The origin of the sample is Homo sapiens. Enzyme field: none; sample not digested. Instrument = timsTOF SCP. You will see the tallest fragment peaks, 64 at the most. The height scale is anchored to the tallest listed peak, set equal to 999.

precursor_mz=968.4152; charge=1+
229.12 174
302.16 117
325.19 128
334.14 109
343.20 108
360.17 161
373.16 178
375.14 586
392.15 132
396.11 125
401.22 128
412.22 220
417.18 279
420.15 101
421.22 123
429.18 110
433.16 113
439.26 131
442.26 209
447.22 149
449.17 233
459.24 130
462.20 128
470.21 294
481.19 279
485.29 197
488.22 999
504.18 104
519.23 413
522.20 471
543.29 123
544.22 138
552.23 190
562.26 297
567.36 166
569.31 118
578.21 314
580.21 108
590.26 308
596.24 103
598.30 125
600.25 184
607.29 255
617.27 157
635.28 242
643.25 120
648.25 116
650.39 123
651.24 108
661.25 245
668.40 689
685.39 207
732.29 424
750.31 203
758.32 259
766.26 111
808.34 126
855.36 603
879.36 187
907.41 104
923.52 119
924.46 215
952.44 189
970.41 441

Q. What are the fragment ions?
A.
y3: 334.14
y4: 481.19
y5: 552.23
b3: 302.16
b4: 417.18
b5: 488.22
b6: 635.28
b7: 750.31
b8: 879.36
b5-H2O: 470.21
b6-H2O: 617.27
b7-H2O: 732.29
a6: 607.29
int(FDE): 392.15
int(IDAF): 447.22
int(DAFD): 449.17

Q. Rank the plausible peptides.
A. {"GMIDAFDEA": "99%"}

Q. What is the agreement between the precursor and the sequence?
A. We calculate m/z 968.4030, so the error is +12.6 ppm.

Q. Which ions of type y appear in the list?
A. y3, y4 and y5.

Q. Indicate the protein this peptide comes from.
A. Serpin B8 (SERPINB8, P50452), residues 287 to 295.